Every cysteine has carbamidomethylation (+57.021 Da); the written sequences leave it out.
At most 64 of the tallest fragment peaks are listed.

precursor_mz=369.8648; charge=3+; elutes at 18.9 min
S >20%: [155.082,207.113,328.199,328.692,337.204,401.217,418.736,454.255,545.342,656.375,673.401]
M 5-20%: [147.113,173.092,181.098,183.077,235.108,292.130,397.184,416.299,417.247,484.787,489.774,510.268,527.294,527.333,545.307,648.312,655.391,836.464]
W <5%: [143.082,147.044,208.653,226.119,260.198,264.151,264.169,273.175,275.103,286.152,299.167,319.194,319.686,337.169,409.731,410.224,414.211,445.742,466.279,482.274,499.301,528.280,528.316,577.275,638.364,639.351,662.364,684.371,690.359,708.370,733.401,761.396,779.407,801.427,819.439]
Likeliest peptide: EAAYQERLK
Conf.: secure, 99%
Competing matches: none
Calculated mass: 1106.5720 Da; Intensity explained: 76%; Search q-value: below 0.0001; Neutral mass: 1106.573 Da
Fragment assignments: 143.082 = int(AA) | 147.113 = y1 | 173.092 = a2 | 183.077 = b2-H2O | 207.113 = int(AY-CO) | 208.653 = y3++ | 235.108 = int(AY) | 260.198 = y2 | 264.169 = y4-H2O++ | 273.175 = y4++ | 286.152 = int(ER) | 292.130 = int(YQ) | 328.199 = y5-H2O++ | 328.692 = y5-NH3++ | 337.204 = y5++ | 409.731 = y6-H2O++ | 410.224 = y6-NH3++ | 414.211 = int(QER) | 416.299 = y3 | 418.736 = y6++ | 445.742 = y7-NH3++ | 454.255 = y7++ | 489.774 = y8++ | 527.294 = int(QERL) | 527.333 = y4-H2O | 528.316 = y4-NH3 | 545.342 = y4 | 577.275 = int(YQER) | 655.391 = y5-H2O | 656.375 = y5-NH3 | 673.401 = y5 | 819.439 = y6-NH3 | 836.464 = y6

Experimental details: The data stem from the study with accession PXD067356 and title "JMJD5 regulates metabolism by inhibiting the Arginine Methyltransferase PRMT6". Species in the dataset: Homo sapiens and Mus musculus. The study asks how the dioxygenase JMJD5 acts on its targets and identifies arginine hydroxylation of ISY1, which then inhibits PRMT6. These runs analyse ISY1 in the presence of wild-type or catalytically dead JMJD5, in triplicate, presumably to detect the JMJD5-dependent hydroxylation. Sample details: genotype: JMJD5 catalytically dead mutant. Proteins were digested with trypsin. Acquisition details: instrument Orbitrap Fusion Lumos, fragmentation HCD.